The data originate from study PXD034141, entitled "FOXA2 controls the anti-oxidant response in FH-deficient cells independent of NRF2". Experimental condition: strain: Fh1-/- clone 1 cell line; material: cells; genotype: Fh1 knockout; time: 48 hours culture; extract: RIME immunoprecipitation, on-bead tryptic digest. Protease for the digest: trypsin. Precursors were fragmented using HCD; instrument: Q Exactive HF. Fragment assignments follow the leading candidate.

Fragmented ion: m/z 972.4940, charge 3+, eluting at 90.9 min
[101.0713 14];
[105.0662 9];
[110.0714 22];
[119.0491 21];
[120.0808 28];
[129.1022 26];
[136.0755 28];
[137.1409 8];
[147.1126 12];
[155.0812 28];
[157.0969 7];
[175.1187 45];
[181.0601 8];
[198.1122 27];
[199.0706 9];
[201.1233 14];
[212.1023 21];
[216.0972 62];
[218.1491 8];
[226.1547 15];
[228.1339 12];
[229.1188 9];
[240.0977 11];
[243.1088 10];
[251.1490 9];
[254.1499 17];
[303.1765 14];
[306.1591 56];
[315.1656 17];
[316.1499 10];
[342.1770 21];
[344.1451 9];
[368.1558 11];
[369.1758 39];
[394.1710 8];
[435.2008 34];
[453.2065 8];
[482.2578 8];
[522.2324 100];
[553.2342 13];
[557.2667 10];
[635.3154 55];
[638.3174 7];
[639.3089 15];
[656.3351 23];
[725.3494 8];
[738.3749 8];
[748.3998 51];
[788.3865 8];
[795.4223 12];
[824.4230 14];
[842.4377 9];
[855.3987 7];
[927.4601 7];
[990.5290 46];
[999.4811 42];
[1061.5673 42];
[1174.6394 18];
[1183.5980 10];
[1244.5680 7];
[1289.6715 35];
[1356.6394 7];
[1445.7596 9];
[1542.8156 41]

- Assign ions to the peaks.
  y1+ 175.1187; y2+ 306.1591; y3+ 435.2008; y4+ 522.2324; y5+ 635.3154; y6+ 748.3998; y7+ 990.5290; y8+ 1061.5673; y9+ 1174.6394; y10+ 1289.6715; y12+ 1445.7596; y13+ 1542.8156; b2+ 216.0972; b3+ 315.1656; b6+ 557.2667; b7+ 656.3351; b9+ 842.4377; b2-NH3+ 199.0706; b7-H2O+ 638.3174; b7-NH3+ 639.3089; b8-H2O+ 725.3494; b9-H2O+ 824.4230; internal-VG-CO 129.1022; internal-PG 155.0812; internal-VG 157.0969; internal-LS 201.1233; internal-QV 228.1339; internal-VE 229.1188; internal-GGQ 243.1088; internal-PGV 254.1499; internal-SVE 316.1499; internal-QVGG 342.1770; internal-EVD 344.1451; internal-PGVD 369.1758; internal-PGVDL 482.2578; imm Q 101.0713

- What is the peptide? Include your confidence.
  SQVGGQVSVEVDSTPGVDLAK[Glutaryl]ILSEMR 90%

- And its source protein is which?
  Keratin, type I cytoskeletal 19 (Krt19, P19001), residues 230 to 256.

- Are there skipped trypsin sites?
  Zero missed sites.

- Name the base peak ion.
  You are looking at y4+ at m/z 522.2324, which corresponds to the last 4 residues (SEMR), charge 1+.

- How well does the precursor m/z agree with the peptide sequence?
  Expected m/z 972.4937; deviation +0.3 ppm.